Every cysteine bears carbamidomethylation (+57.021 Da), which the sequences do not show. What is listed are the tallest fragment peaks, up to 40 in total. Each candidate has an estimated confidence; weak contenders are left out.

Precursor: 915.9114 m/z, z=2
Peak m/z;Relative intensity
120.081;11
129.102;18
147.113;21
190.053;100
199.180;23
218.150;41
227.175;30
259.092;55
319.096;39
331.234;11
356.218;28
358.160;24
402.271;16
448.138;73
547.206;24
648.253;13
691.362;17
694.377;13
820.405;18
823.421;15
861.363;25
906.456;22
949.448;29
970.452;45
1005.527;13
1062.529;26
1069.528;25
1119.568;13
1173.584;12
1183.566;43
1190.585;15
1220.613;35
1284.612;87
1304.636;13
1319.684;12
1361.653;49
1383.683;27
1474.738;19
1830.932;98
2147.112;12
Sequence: (ac)-M(ox)EEVTNVM(ox)EYEAIAK
Confidence in the match: very strong, 99%
Modifications: acetylation on the N-terminus, oxidation on M1 and oxidation on M8
Molecular formula: C77H123N17O30S2
Precursor error: +1.1 ppm
Explained intensity: 67%
Cleavages seen: 13 of 14
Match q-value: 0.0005
Measured neutral mass: 1829.808 Da
Ions assigned: b1 = 190.05; y11 = 1284.61; b3 = 448.14; int(EE) = 259.09; y8 = 970.45; y10 = 1183.57; y2 = 218.15; b2 = 319.10; y11-64 = 1220.61; y12 = 1383.68; b7 = 861.36; y9 = 1069.53; int(EEV) = 358.16; b4 = 547.21; y8-64 = 906.46; y1 = 147.11; y1-18 = 129.10; y4 = 402.27; y7 = 823.42; b5 = 648.25; y9-64 = 1005.53; y10-64 = 1119.57; y6 = 694.38; y12-64 = 1319.68; y3 = 331.23

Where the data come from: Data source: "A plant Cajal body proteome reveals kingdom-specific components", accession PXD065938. Organism(s): Nicotiana benthamiana. Digestion enzyme: trypsin. Peaks come from MaxQuant's processed lists, in which most multiply charged fragments are given as 1+.